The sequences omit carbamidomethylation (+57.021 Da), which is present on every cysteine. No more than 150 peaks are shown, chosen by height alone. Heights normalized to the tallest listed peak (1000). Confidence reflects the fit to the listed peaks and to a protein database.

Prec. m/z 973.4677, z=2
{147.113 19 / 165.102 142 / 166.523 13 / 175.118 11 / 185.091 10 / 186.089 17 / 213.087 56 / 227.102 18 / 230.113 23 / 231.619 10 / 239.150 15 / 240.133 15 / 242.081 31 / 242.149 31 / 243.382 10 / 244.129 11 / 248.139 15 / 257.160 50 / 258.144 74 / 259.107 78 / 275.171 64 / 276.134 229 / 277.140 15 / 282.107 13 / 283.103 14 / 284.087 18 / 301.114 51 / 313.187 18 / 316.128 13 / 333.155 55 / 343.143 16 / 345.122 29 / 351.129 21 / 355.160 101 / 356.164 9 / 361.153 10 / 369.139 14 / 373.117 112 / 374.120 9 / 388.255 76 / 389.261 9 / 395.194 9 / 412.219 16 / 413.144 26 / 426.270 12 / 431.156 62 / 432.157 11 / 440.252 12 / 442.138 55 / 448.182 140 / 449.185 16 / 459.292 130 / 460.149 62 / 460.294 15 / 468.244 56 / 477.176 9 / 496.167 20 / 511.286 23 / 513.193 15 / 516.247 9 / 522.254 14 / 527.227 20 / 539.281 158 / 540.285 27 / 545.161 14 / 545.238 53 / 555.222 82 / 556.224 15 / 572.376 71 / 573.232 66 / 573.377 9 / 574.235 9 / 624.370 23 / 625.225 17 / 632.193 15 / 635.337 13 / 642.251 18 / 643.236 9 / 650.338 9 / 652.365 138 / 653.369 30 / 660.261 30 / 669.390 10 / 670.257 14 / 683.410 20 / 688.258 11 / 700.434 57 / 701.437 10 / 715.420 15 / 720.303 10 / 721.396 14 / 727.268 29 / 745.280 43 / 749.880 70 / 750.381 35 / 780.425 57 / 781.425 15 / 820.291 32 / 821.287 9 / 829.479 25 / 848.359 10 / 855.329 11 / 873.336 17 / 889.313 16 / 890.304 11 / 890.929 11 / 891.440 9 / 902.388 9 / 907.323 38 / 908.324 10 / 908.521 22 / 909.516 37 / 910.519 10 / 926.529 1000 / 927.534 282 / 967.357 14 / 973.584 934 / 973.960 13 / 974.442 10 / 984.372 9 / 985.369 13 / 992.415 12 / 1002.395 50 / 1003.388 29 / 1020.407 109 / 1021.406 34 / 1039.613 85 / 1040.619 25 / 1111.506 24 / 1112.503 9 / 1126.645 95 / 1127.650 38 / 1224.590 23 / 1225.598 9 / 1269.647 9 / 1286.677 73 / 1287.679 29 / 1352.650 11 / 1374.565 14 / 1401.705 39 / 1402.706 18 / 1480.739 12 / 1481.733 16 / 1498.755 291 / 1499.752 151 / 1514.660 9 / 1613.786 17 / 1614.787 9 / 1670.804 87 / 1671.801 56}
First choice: FQGDPDCSIPEQLAIQK
Estimated probability: 99%
Mods: only the fixed ones
Monoisotopic mass: 1944.9251 Da
Error: -2.2 ppm
Bond coverage: 15 of 16
From protein: Peptidyl-prolyl cis-trans isomerase family protein (PBR_2815, D8DZV4)
Residues whose order the peaks leave open: F1-Q2
Fragment matches:
- 147.113: y1
- 185.091: int DP-CO
- 186.089: int QG
- 213.087: int DP
- 227.102: int PE
- 242.149: int QL
- 248.139: a2
- 257.160: y2-H2O
- 258.144: y2-NH3
- 259.107: b2-NH3
- 275.171: y2
- 276.134: b2
- 277.140: b2+i
- 301.114: int QGD
- 313.187: int QLA
- 316.128: b3-NH3
- 333.155: b3
- 343.143: int CSI-H2O
- 355.160: int PEQ
- 356.164: int PEQ+i
- 361.153: int CSI
- 373.117: int PDC
- 374.120: int PDC+i
- 388.255: y3
- 389.261: y3+i
- 426.270: int QLAI
- 431.156: b4-NH3
- 432.157: b4-NH3+i
- 448.182: b4
- 449.185: b4+i
- 459.292: y4
- 460.149: int PDCS
- 460.294: y4+i
- 468.244: int IPEQ
- 527.227: b5-H2O
- 539.281: int PEQLA
- 540.285: int PEQLA+i
- 545.238: b5
- 572.376: y5
- 573.232: int PDCSI
- 573.377: y5+i
- 574.235: int PDCSI+i
- 642.251: b6-H2O
- 643.236: b6-NH3
- 652.365: int PEQLAI
- 653.369: int PEQLAI+i
- 660.261: b6
- 683.410: y6-NH3
- 700.434: y6
- 701.437: y6+i
- 749.880: y13²⁺
- 750.381: y13²⁺+i
- 820.291: b7
- 821.287: b7+i
- 829.479: y7
- 889.313: b8-H2O
- 890.304: b8-NH3
- 890.929: y16-H2O²⁺
- 907.323: b8
- 908.324: b8+i
- 908.521: y8-H2O
- 926.529: y8
- 927.534: y8+i
- 992.415: a9
- 1002.395: b9-H2O
- 1020.407: b9
- 1021.406: b9+i
- 1039.613: y9
- 1040.619: y9+i
- 1126.645: y10
- 1127.650: y10+i
- 1269.647: y11-NH3
- 1286.677: y11
- 1287.679: y11+i
- 1374.565: b12
- 1401.705: y12
- 1402.706: y12+i
- 1480.739: y13-H2O
- 1481.733: y13-NH3
- 1498.755: y13
- 1499.752: y13+i
- 1613.786: y14
- 1614.787: y14+i
- 1670.804: y15
- 1671.801: y15+i

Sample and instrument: Source organism: Segatella baroniae B14. Proteins were proteolysed with trypsin. Instrument and fragmentation method: Q Exactive HF, HCD.